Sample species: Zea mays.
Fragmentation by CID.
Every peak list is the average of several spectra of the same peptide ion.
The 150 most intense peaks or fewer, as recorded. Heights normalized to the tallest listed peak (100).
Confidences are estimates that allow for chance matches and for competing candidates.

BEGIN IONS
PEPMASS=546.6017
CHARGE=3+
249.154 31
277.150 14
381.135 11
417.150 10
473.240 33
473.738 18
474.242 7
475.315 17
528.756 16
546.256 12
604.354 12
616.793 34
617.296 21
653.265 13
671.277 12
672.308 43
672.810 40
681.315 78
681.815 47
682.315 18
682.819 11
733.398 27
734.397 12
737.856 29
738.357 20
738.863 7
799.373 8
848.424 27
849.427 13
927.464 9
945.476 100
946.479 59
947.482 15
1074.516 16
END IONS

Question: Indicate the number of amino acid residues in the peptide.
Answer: 14 residues long.

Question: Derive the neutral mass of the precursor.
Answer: It is 1636.783 Da, since (m/z − 1.00728) × 3 gives that value.

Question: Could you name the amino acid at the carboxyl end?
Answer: It is lysine (K).

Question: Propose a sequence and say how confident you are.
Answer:
- YLEGTEPDEETVKK (99%)

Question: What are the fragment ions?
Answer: 945.476 [y8], 681.315 [y12²⁺], 946.479 [y8 isotope], 681.815 [y12²⁺ isotope], 672.308 [y12-H2O²⁺], 672.810 [y12-H2O²⁺ isotope], 616.793 [y11²⁺], 473.240 [y8²⁺], 249.154 [a2], 737.856 [y13²⁺], 733.398 [y6], 848.424 [y7], 617.296 [y11²⁺ isotope], 738.357 [y13²⁺ isotope], 473.738 [y8²⁺ isotope], 682.315 [y12²⁺ 2nd isotope], 475.315 [y4], 528.756 [y9-H2O²⁺], 1074.516 [y9], 947.482 [y8 2nd isotope], 277.150 [b2], 849.427 [y7 isotope], 734.397 [y6 isotope], 604.354 [y5], 671.277 [internal PDEETV], 682.819 [y12²⁺ 3rd isotope], 417.150 [internal EGTE], 927.464 [y8-H2O], 738.863 [y13²⁺ 2nd isotope], 474.242 [y8²⁺ 2nd isotope]

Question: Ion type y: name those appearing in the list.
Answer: y4, y5, y6, y7, y8, y9, y11, y12 and y13.